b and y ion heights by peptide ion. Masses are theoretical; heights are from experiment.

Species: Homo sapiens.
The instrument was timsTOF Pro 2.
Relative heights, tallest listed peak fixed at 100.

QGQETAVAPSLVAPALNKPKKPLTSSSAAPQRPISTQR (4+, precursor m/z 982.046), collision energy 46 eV
429.251 : 79 (y_7^2)
443.188 : 100 (b_4)
491.257 : 91 (y_4)
544.236 : 71 (b_5)
615.273 : 48 (b_6)
714.342 : 62 (b_7)
785.379 : 61 (b_8)
898.984 : 65 (y_17^2)
1075.606 : 63 (y_20^2)
1288.735 : 69 (y_24^2)
1337.262 : 63 (y_25^2)
1422.285 : 9 (b_29^2)

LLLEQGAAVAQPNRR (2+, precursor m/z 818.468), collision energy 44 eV
542.316 : 87 (y_4)
725.419 : 56 (b_7)
796.456 : 93 (b_8)
895.525 : 50 (b_9)
1039.576 : 100 (y_10)
1094.620 : 63 (b_11)
1167.634 : 49 (y_11)
1305.716 : 53 (b_13)

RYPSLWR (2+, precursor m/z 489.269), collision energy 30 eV
320.172 : 55 (b_2)
504.257 : 100 (b_4)
561.314 : 63 (y_4)
617.341 : 83 (b_5)
658.367 : 65 (y_5)
803.420 : 47 (b_6)
821.430 : 58 (y_6)

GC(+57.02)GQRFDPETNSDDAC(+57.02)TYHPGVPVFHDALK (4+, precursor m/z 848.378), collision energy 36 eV
275.081 : 34 (b_3)
403.139 : 47 (b_4)
459.698 : 44 (b_8^2)
463.758 : 87 (y_8^2)
524.219 : 64 (b_9^2)
559.241 : 34 (b_5)
574.743 : 55 (b_10^2)
590.330 : 58 (y_11^2)
631.765 : 47 (b_11^2)
658.859 : 59 (y_12^2)
675.281 : 59 (b_12^2)
706.309 : 91 (b_6)
740.391 : 38 (y_13^2)
790.308 : 100 (b_14^2)
790.915 : 45 (y_14^2)
821.336 : 43 (b_7)
829.457 : 51 (y_7)
870.930 : 74 (y_15^2)
906.448 : 45 (y_16^2)
918.389 : 30 (b_8)
926.509 : 45 (y_8)
963.962 : 39 (y_17^2)
1021.475 : 60 (y_18^2)
1047.431 : 33 (b_9)
1064.991 : 57 (y_19^2)
1106.426 : 57 (b_19^2)
1122.013 : 61 (y_20^2)
1148.479 : 27 (b_10)
1172.537 : 65 (y_21^2)
1179.652 : 34 (y_11)
1232.998 : 6 (b_22^2)
1404.593 : 23 (b_25^2)
1580.822 : 5 (y_14)